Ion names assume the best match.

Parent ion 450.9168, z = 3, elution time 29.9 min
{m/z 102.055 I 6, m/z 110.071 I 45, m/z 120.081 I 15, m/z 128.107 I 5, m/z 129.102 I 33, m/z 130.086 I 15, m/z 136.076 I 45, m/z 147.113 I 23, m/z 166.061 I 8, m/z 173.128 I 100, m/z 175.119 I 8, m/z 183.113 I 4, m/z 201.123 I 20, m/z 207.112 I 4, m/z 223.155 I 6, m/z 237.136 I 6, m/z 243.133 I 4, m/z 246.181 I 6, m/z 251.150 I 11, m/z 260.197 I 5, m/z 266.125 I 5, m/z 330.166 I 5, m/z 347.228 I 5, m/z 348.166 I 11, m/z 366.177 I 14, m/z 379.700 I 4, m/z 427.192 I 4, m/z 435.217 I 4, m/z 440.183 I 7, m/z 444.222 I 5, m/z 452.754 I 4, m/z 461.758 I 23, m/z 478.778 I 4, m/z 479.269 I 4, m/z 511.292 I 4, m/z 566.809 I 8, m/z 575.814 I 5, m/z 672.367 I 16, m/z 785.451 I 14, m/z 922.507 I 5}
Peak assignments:
  147.113 y1 +K
  246.181 y2 +V
  347.228 y3 +T
  672.367 y6 +STH
  785.451 y7 +L
  922.507 y8 +H
  461.758 y8²⁺
  511.292 y9²⁺ +V
  575.814 y10²⁺ +E
  201.123 b2 +SL
  330.166 b3 +E
  129.102 y1-H2O
  130.086 y1-NH3
  452.754 y8-H2O²⁺
  566.809 y10-H2O²⁺
  183.113 b2-H2O
  173.128 a2
  223.155 internal-HL-CO
  237.136 internal-VH
  243.133 internal-LE
  251.150 internal-HL
  348.166 internal-EVH-H2O
  366.177 internal-EVH
  427.192 internal-STHT
  102.055 Imm-E
  110.071 Imm-H
What it could be:
1. SLEVHLSTHTVK: secure
Precursor error: -1.3 ppm; Cleavages seen: 8 of 11; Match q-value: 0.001; Observed mass: 1349.729 Da; Peptide ends: one end was not made by the enzyme; Order taken from the database: S1-L2, S7-H9

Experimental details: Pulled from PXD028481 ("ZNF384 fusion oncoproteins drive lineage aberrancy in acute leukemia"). Sampled organism(s): Homo sapiens. Sample details: extract: RIME chromatin immunoprecipitation. Peptides were generated by digestion with trypsin. Fragment spectra were generated by HCD and measured on Q Exactive.